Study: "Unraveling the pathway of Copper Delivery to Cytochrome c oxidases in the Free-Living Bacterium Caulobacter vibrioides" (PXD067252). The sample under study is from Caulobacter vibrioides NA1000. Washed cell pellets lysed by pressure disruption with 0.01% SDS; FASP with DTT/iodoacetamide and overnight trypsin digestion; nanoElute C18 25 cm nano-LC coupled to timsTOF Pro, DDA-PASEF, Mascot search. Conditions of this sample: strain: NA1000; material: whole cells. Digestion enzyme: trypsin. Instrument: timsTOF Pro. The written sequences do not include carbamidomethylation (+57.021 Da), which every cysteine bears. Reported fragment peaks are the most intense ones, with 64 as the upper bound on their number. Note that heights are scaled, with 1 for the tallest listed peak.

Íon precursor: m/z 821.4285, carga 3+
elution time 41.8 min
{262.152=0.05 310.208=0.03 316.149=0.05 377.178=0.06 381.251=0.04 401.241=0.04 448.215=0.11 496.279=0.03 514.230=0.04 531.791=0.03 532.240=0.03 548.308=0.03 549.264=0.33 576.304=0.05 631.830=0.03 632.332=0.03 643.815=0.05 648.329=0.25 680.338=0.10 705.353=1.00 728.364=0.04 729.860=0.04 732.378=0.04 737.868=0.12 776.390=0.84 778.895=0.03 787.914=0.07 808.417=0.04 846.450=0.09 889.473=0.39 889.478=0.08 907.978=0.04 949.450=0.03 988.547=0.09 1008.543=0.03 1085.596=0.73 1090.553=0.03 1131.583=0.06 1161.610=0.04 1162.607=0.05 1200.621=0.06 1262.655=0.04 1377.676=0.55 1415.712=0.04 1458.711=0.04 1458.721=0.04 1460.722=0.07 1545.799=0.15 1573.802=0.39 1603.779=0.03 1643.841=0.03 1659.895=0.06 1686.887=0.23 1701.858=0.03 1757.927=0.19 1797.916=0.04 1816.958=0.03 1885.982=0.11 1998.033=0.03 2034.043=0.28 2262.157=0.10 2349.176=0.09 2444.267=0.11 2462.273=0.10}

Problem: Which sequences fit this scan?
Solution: LSDLFNRPFATDPVIAGVTADSR 0.99

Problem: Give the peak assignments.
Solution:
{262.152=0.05[y2] 310.208=0.03[?] 316.149=0.05[b3] 377.178=0.06[y3] 381.251=0.04[int PVIA] 401.241=0.04[?] 448.215=0.11[y4] 496.279=0.03[?] 514.230=0.04[?] 531.791=0.03[?] 532.240=0.03[y5-NH3] 548.308=0.03[a5] 549.264=0.33[y5] 576.304=0.05[b5] 631.830=0.03[b11 2+] 632.332=0.03[b11 2+ M+1] 643.815=0.05[?] 648.329=0.25[y6] 680.338=0.10[b12-H2O 2+] 705.353=1.00[y7] 728.364=0.04[?] 729.860=0.04[?] 732.378=0.04[?] 737.868=0.12[b13 2+] 776.390=0.84[y8] 778.895=0.03[b14-NH3 2+] 787.914=0.07[?] 808.417=0.04[?] 846.450=0.09[b7] 889.473=0.39[y9] 889.478=0.08[?] 907.978=0.04[b17 2+] 949.450=0.03[?] 988.547=0.09[y10] 1008.543=0.03[?] 1085.596=0.73[y11] 1090.553=0.03[?] 1131.583=0.06[y21 2+] 1161.610=0.04[b10] 1162.607=0.05[b10 M+1] 1200.621=0.06[y12] 1262.655=0.04[b11] 1377.676=0.55[b12] 1415.712=0.04[?] 1458.711=0.04[?] 1458.721=0.04[?] 1460.722=0.07[?] 1545.799=0.15[a14] 1573.802=0.39[b14] 1603.779=0.03[?] 1643.841=0.03[?] 1659.895=0.06[?] 1686.887=0.23[b15] 1701.858=0.03[?] 1757.927=0.19[b16] 1797.916=0.04[b17-NH3] 1816.958=0.03[?] 1885.982=0.11[?] 1998.033=0.03[b19-NH3] 2034.043=0.28[y19] 2262.157=0.10[y21] 2349.176=0.09[y22] 2444.267=0.11[?] 2462.273=0.10[precursor]}

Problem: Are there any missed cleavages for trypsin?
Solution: It has none.

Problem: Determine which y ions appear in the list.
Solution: y2, y3, y4, y5, y6, y7, y8, y9, y10, y11, y12, y19, y21 and y22.

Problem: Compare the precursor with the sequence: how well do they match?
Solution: The deviation from the calculated m/z of 821.4273 is +1.4 ppm.

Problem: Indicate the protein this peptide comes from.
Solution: UDP-N-acetylmuramoyl-L-alanyl-D-glutamate--2,6-diaminopimelate ligase (murE, Q9A595), residues 5 to 27.